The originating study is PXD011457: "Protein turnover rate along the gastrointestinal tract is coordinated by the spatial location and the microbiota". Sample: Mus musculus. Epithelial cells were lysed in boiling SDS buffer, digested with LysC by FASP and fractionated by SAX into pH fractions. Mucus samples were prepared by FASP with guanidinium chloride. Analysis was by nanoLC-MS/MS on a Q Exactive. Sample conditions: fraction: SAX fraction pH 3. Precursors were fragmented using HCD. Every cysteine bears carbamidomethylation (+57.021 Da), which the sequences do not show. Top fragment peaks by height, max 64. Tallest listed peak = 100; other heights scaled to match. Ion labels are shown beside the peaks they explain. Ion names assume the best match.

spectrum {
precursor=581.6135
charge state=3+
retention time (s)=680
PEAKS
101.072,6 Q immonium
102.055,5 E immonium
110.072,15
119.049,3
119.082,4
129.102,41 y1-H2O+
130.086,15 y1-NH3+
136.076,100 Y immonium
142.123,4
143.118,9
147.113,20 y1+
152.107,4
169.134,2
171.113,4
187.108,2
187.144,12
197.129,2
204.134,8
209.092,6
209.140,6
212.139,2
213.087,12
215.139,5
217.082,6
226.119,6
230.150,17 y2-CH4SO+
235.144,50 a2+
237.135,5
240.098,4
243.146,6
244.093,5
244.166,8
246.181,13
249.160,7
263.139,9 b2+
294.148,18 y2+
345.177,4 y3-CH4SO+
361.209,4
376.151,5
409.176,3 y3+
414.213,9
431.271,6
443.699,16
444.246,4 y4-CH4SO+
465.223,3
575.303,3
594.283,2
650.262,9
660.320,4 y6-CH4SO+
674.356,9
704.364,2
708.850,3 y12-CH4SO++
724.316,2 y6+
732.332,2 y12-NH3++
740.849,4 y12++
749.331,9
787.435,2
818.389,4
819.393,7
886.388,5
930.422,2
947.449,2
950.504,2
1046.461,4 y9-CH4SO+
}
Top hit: YVNKKEQESEVDM(ox)K
Estimated probability: 90%
Modified residues: oxidation on M13; Formula: C73H119N19O28S; Precursor mass error: -0.3 ppm; Backbone bonds with an ion: 5 of 13; Order taken from the database: Y1-V2, N3-E8, S9-V11